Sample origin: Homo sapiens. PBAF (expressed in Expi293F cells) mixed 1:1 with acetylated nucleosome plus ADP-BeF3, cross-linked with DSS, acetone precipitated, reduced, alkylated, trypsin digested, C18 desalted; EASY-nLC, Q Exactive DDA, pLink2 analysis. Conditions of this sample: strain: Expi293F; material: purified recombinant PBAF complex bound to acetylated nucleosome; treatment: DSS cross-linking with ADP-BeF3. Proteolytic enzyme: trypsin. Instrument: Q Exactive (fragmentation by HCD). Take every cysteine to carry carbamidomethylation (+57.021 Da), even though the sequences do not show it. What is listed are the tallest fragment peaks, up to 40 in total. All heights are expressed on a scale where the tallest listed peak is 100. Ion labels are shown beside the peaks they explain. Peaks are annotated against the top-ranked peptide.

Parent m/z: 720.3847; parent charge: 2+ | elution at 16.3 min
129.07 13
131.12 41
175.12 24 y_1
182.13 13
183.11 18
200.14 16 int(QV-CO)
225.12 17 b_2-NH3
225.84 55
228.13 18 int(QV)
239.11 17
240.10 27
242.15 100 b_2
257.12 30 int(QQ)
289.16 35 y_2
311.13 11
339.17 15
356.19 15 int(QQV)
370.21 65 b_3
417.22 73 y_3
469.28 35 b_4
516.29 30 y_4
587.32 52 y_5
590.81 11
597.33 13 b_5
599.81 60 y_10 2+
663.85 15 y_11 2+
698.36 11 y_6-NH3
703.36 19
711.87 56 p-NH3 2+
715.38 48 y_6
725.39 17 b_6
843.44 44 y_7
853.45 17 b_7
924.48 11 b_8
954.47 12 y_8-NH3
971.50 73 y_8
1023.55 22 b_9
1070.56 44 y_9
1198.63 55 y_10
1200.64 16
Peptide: IQQVQQQAVQNR
Posterior probability: 99%
PTMs: none; Calculated monoisotopic mass: 1438.7641 Da; Explained intensity: 80%; Bond coverage: 11 of 11; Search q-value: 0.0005; Protein match: SWI/SNF-related matrix-associated actin-dependent regulator of chromatin subfamily D member 1 (SMARCD1, Q96GM5); Position in protein: 108-119; Taxon: Homo sapiens; Neutral mass: 1438.755 Da; Residues whose order the peaks leave open: none